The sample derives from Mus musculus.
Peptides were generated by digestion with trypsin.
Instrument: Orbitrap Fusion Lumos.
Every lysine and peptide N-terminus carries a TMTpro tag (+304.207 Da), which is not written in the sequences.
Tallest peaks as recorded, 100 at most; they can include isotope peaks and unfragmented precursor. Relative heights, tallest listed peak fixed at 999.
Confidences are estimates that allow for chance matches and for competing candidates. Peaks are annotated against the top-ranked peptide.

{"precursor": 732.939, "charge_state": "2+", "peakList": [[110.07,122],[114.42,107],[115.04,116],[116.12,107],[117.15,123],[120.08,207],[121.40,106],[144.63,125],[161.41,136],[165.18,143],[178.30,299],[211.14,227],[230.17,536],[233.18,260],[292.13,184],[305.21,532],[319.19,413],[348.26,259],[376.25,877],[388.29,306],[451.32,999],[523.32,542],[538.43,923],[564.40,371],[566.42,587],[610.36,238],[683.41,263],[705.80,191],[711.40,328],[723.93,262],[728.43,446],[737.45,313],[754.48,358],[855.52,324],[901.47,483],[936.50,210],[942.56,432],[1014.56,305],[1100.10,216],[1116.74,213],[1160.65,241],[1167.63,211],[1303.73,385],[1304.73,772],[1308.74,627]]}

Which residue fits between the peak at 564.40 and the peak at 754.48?
Subtraction gives 190.08, which matches the residue mass of tryptophan (W) with oxidation to kynurenine (190.07).

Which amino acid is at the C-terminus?
It is lysine (K).

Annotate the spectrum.
120.08: Imm-F | 292.13: TW(kyn) internal | 305.21: tag ion | 348.26: a1+ | 376.25: b1+ | 451.32: y1+ | 523.32: b2+ | 564.40: y2+ | 610.36: b3+ | 711.40: b4+ | 723.93: p-H2O++ | 737.45: y3-NH3+ | 754.48: y3+ | 855.52: y4+ | 901.47: b5+ | 942.56: y5+ | 1014.56: b6+

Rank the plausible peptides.
AFSTW(kyn)LK - 0.90

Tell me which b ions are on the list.
b1, b2, b3, b4, b5 and b6.

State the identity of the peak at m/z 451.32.
It is y1+ at m/z 451.32: the last residue (K), charge 1+.

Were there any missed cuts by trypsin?
It has none.

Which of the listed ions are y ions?
y1, y2, y3, y4 and y5.